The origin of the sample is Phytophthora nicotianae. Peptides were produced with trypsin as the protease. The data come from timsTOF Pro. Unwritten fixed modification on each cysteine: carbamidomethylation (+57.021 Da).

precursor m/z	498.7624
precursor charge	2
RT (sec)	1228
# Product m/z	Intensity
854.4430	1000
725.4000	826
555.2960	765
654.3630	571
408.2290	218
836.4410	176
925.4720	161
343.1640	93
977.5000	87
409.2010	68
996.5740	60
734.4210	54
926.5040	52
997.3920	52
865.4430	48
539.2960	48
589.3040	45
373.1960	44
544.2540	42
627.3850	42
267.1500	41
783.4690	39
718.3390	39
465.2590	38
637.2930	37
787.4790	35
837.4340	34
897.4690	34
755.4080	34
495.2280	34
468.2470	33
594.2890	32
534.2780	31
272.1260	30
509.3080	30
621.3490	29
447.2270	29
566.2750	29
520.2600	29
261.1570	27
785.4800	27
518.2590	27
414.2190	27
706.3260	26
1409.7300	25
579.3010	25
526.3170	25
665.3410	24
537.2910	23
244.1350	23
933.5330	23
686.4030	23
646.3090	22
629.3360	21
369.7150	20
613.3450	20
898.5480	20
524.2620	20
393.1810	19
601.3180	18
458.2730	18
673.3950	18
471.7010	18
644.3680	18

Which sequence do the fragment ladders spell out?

Neutral precursor mass: 995.510 Da, from m/z 498.7624 at charge 2+.

y series (read from the C-terminus; start 19.018, water plus a proton):
y2 261.1570: +242.1392 = a mass that would fit E + L/I, or K + N
y3 408.2290: +147.0720 = F
y4 555.2960: +147.0670 = F
y5 654.3630: +99.0670 = V
y6 725.4000: +71.0370 = A
y7 854.4430: +129.0430 = E
y8 925.4720: +71.0290 = A
Taking the last y ion from MH+ leaves 71.05 = A

The b ladder begins at 1.007 (a proton) and is read from the N-terminus:
b? 272.1260: +271.1187 = a mass that would fit D + R
b? 343.1640: +71.0380 = A
b? 589.3040: +246.1400 = a mass that would fit F + V
End of the b ladder to MH+ - H2O: 389.20 = an unresolved gap

What the steps support is AAEAVFF{242.1392}; they leave the rest open.

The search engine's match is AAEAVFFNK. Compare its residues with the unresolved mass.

242.1392 Da is NK, whose residues add up to 242.138.
Total: 995.508 Da calculated, 995.510 Da from the precursor.

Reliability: 99%
Labelled peaks: 244.1350 a(3); 261.1570 y(2); 272.1260 b(3); 343.1640 b(4); 408.2290 y(3); 447.2270 int EAVF; 555.2960 y(4); 589.3040 b(6); 654.3630 y(5); 725.4000 y(6); 836.4410 y(7)-18; 854.4430 y(7); 925.4720 y(8)